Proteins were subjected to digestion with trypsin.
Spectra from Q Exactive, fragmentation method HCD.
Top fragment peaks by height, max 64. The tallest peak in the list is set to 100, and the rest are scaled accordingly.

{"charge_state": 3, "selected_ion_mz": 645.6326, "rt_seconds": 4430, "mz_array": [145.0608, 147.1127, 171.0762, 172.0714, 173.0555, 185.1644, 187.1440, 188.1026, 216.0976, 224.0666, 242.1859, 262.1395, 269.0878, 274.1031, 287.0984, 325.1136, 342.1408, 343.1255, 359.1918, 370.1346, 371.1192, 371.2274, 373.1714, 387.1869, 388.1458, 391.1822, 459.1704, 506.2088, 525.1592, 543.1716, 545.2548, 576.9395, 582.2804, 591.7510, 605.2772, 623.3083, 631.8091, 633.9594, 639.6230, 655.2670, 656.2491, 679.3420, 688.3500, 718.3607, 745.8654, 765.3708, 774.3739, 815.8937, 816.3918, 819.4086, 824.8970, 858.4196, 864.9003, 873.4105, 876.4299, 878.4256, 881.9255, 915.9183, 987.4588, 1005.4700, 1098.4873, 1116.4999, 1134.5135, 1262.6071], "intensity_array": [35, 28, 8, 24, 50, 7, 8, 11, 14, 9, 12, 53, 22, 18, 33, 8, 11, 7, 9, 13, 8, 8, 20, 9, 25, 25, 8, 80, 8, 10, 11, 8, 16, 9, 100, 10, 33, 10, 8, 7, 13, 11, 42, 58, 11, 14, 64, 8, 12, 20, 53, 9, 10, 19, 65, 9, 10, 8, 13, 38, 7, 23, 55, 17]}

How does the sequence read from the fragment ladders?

Given a precursor m/z of 645.6326 and a charge of 3+, the neutral mass equals 1933.876 Da.

y ladder (C-terminus first), start = water + proton (19.018):
y1 147.1127: +128.0949 = K
y2 262.1395: +115.0268 = D
y3 391.1822: +129.0427 = E
y4 506.2088: +115.0266 = D
y5 605.2772: +99.0684 = V
y6 718.3607: +113.0835 = L/I
y7 819.4086: +101.0479 = T
y8 876.4299: +57.0213 = G
y9 1005.4700: +129.0401 = E
y10 1134.5135: +129.0435 = E
y11 1262.6071: +128.0936 = K
The last y ion falls 672.28 short of MH+, which corresponds to a stretch that the mass alone does not identify

The b ladder begins at 1.007 (a proton) and is read from the N-terminus:
b2 173.0555: +172.0482 = tentatively D + G, order unknown
b3 287.0984: +114.0429 = N
b4 388.1458: +101.0474 = T

Across the two ladders, b 388.1458 to the complement of y 1262.6071: 285.14 = tentatively E + R, or V + W, order unknown

So far the sequence reads (172.0482 Da)NT(285.14 Da)KEEGTLVDEDK, with masses in place of the unread parts. Mass does not tell L from I, so L stands for either.

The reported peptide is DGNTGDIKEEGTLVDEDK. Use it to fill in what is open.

The gap of 172.0482 is DG, calculated 172.048.
The gap of 285.14 is GDI, calculated 285.132.
Calculated mass 1933.875 Da; observed 1933.876 Da.

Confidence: 0.99
Identified fragments:
y1 +K: 147.1127
y2 +D: 262.1395
y3 +E: 391.1822
y4 +D: 506.2088
y5 +V: 605.2772
y6 +L: 718.3607
y7 +T: 819.4086
y8 +G: 876.4299
y9 +E: 1005.4700
y10 +E: 1134.5135
y11 +K: 1262.6071
y11^2+: 631.8091
y12^2+ +I: 688.3500
y13^2+ +D: 745.8654
y14^2+ +G: 774.3739
y15^2+ +T: 824.8970
y16^2+ +N: 881.9255
b2 +DG: 173.0555
b3 +N: 287.0984
b4 +T: 388.1458
y3-H2O: 373.1714
y8-H2O: 858.4196
y9-H2O: 987.4588
y12-H2O^2+: 679.3420
y14-H2O^2+: 765.3708
y15-H2O^2+: 815.8937
y15-NH3^2+: 816.3918
y16-NH3^2+: 873.4105
b3-H2O: 269.0878
b4-H2O: 370.1346
b4-NH3: 371.1192
b6-NH3: 543.1716
b7-H2O: 655.2670
b7-NH3: 656.2491
a2: 145.0608
parent-H2O^3+: 639.6230
internal-GN: 172.0714
internal-NT-CO: 188.1026
internal-NT: 216.0976
internal-IK: 242.1859
internal-TGD: 274.1031
internal-IKE: 371.2274
internal-KEE: 387.1869
internal-VDED: 459.1704